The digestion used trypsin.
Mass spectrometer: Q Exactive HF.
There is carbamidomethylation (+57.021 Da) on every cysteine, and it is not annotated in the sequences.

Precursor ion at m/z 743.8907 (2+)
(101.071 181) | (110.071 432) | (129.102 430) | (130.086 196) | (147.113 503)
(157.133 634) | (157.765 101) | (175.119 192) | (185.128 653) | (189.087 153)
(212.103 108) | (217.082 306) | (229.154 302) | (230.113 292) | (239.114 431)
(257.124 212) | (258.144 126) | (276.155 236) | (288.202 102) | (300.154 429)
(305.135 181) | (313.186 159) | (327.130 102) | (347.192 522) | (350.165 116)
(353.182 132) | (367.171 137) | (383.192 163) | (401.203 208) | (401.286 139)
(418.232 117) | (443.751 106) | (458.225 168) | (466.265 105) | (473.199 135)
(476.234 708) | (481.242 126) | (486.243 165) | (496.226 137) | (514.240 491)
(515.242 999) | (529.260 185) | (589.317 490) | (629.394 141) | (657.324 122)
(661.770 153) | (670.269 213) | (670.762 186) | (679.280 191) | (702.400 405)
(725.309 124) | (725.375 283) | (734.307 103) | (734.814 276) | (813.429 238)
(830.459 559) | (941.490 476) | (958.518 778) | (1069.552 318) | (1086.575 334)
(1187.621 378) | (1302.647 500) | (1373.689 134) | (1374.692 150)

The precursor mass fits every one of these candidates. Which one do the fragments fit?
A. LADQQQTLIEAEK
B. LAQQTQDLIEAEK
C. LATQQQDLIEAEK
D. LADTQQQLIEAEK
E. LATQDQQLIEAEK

Answer: D
Matched fragment ions of the b and y series: 12 for A, 10 for B, 9 for C, 17 for D and 13 for E.

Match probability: 0.99
Assignments:
101.071  immonium Q
129.102  y1-H2O
130.086  y1-NH3
147.113  y1
157.133  a2
185.128  b2
189.087  DT-CO internal
212.103  TQ-H2O internal
217.082  DT internal
230.113  TQ internal
257.124  QQ internal
258.144  y2-H2O
276.155  y2
300.154  b3
347.192  y3
383.192  b4-H2O
401.203  b4
458.225  y4-H2O
473.199  DTQQ internal
476.234  y4
529.260  b5
589.317  y5
657.324  b6
702.400  y6
813.429  y7-NH3
830.459  y7
941.490  y8-NH3
958.518  y8
1069.552  y9-NH3
1086.575  y9
1187.621  y10
1302.647  y11
1373.689  y12
1374.692  y12 isotope